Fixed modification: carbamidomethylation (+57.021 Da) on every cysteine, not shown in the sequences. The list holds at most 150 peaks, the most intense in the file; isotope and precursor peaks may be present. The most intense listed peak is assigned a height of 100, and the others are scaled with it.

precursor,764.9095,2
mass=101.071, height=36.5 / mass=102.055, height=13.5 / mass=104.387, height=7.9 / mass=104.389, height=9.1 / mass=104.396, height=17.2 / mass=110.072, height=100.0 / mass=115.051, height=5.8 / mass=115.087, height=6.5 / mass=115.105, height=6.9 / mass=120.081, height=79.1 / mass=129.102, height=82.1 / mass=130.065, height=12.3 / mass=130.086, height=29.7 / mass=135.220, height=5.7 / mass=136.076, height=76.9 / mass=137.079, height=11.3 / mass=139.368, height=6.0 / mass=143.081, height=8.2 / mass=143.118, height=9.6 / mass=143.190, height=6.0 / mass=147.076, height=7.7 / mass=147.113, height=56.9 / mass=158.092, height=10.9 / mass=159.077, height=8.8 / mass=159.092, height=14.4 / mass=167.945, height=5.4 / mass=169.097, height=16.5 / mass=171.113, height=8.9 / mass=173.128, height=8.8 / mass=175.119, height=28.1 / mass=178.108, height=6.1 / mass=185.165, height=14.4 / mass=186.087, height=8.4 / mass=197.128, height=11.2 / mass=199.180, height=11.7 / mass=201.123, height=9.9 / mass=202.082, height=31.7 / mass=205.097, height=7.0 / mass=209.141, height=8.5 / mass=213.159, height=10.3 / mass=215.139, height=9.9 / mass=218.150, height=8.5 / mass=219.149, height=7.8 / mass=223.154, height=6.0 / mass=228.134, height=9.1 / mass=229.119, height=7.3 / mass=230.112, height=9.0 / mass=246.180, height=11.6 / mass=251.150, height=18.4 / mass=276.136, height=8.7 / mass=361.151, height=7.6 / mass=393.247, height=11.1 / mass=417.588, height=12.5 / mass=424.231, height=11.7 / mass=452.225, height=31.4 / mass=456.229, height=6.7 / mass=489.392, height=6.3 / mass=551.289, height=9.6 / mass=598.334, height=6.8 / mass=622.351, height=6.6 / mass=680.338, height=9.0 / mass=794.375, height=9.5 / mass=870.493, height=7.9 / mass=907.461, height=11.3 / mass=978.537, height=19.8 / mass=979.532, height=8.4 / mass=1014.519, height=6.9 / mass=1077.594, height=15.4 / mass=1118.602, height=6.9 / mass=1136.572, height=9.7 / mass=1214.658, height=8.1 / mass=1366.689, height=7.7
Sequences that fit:
1) SNLHVENLTQFVK	99%
PTMs: none
Monoisotopic mass: 1527.8045 Da
Precursor mass error: -0.1 ppm
Intensity explained: 61%
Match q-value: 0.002
Precursor neutral mass: 1527.804 Da
Peak assignments:
imm. Q: 101.07
imm. E: 102.06
imm. H: 110.07
imm. F: 120.08
y1-18: 129.10
y1-17: 130.09
y1: 147.11
int LT-18: 197.13
int VE-28: 201.12
b2: 202.08
int LT: 215.14
int LH-28: 223.15
int NL: 228.13
int VE: 229.12
int TQ: 230.11
y2: 246.18
int LH: 251.15
int QF: 276.14
y3: 393.25
a4: 424.23
b4: 452.23
b5: 551.29
y5: 622.35
b6: 680.34
b7: 794.38
b8: 907.46
y8: 978.54
y8+i: 979.53
y9: 1077.59
b10: 1136.57
y10: 1214.66

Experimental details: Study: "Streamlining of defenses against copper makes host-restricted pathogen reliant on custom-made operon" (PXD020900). The sample is from Bordetella bronchiseptica. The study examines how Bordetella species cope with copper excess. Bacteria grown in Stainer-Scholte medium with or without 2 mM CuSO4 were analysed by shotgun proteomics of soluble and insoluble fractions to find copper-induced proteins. Sample conditions: material: cells; medium: Stainer-Scholte medium. Proteolysis was carried out with trypsin. The mass spectrometer used for acquisition was Q Exactive.